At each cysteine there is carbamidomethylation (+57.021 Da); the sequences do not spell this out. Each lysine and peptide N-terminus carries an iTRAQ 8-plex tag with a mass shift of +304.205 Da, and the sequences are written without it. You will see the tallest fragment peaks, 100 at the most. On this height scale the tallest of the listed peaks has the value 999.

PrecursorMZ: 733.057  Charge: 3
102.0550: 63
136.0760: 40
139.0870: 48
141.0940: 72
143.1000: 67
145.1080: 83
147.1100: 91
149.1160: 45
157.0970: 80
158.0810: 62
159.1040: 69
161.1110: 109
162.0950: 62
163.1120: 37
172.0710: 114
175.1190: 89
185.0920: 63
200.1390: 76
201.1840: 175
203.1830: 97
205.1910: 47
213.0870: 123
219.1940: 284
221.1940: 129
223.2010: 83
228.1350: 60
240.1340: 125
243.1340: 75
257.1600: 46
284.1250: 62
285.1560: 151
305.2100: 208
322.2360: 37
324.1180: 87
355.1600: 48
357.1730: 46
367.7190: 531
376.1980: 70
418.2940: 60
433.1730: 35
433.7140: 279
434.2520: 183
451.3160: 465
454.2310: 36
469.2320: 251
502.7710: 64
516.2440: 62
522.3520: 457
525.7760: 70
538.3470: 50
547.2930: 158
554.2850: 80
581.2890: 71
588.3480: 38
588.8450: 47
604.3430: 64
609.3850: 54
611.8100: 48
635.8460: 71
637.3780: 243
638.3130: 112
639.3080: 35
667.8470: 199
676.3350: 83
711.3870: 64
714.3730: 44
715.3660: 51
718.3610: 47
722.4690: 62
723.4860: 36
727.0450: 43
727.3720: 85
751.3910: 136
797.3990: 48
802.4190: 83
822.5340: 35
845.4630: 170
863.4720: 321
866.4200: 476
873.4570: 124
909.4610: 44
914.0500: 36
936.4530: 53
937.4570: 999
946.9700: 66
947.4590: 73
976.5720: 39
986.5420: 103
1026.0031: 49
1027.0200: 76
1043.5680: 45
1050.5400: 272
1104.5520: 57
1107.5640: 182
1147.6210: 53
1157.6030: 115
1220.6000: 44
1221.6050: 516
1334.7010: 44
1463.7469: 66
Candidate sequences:
* EM[Oxidation]GLDAIGNIEPDAK (confidence 0.99)
Calculated mass: 2196.1558 Da; Intensity explained: 60%; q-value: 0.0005; Protein match: Uncharacterized protein (PTTT1_LOCUS22019, A0A8J9T2V9); Residues: 821-835; Taxon: Phaeodactylum tricornutum; Neutral mass: 2196.149 Da; Order taken from the database: none
Matched peaks: 102.0550 (imm. E) | 172.0710 (internal GN) | 185.0920 (internal PD-CO) | 200.1390 (internal NI-CO) | 213.0870 (internal PD) | 228.1350 (internal NI) | 243.1340 (internal IE) | 284.1250 (internal PDA) | 285.1560 (internal IGN) | 305.2100 (whole tag) | 357.1730 (internal NIE) | 367.7190 (y4^2) | 433.1730 (internal M[Oxidation]GLD) | 434.2520 (b1) | 451.3160 (y1) | 454.2310 (internal NIEP) | 522.3520 (y2) | 581.2890 (b2) | 637.3780 (y3) | 638.3130 (b3) | 715.3660 (y11-NH3^2) | 727.0450 (parent-H2O^3) | 727.3720 (parent-NH3^3) | 751.3910 (b4) | 802.4190 (b5-CH4SO) | 845.4630 (y5-H2O) | 863.4720 (y5) | 866.4200 (b5) | 873.4570 (y14-H2O^2) | 909.4610 (a6) | 937.4570 (b6) | 976.5720 (y6) | 986.5420 (b7-CH4SO) | 1043.5680 (b8-CH4SO) | 1050.5400 (b7) | 1107.5640 (b8) | 1147.6210 (y8) | 1157.6030 (b9-CH4SO) | 1221.6050 (b9) | 1334.7010 (b10) | 1463.7469 (b11)

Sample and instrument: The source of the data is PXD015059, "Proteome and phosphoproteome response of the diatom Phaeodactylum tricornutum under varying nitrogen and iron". The analysed material came from Phaeodactylum tricornutum. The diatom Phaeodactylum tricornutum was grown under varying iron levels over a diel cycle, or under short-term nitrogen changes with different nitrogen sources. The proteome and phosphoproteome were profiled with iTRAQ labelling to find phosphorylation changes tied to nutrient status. Sample details: material: cells. Cleavage enzyme: trypsin. Tandem mass spectra were obtained on LTQ Orbitrap Velos.